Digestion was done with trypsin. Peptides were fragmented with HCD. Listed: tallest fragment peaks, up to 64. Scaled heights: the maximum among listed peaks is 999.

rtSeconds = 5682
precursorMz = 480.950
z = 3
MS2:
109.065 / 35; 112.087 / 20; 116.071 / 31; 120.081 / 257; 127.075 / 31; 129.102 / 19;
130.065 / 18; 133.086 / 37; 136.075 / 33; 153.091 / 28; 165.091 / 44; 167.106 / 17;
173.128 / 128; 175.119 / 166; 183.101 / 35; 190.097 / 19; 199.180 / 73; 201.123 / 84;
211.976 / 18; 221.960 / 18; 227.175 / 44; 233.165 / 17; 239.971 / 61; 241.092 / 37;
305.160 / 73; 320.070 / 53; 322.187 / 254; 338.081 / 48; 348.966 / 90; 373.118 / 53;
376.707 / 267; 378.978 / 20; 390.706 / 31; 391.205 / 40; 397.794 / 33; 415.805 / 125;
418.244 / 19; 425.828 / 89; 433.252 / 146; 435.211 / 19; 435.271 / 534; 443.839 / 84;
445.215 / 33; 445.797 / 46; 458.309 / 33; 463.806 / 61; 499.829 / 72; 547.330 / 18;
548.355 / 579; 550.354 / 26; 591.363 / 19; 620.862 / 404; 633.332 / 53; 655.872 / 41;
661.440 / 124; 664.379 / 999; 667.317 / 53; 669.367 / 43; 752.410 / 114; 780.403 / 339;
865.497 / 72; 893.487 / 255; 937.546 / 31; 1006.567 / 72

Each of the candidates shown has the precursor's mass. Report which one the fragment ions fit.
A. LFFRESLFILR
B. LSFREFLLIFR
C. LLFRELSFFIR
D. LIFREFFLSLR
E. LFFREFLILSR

Option B, LSFREFLLIFR. b and y ions matched: 7 for A, 15 for B, 6 for C, 3 for D and 2 for E.

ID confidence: confident
Matched peaks:
664.379	y10^2
548.355	y4
435.271	y3
620.862	y9^2
780.403	b6
120.081	immonium F
893.487	b7
322.187	y2
175.119	y1
173.128	a2
661.440	y5
752.410	a6
201.123	b2
305.160	y2-NH3
199.180	int LL-CO
865.497	a7
1006.567	b8
633.332	b5
227.175	int LL
655.872	y10-NH3^2
391.205	int SFR
390.706	b6^2
937.546	y7
112.087	immonium R-NH3
418.244	y3-NH3
547.330	y8^2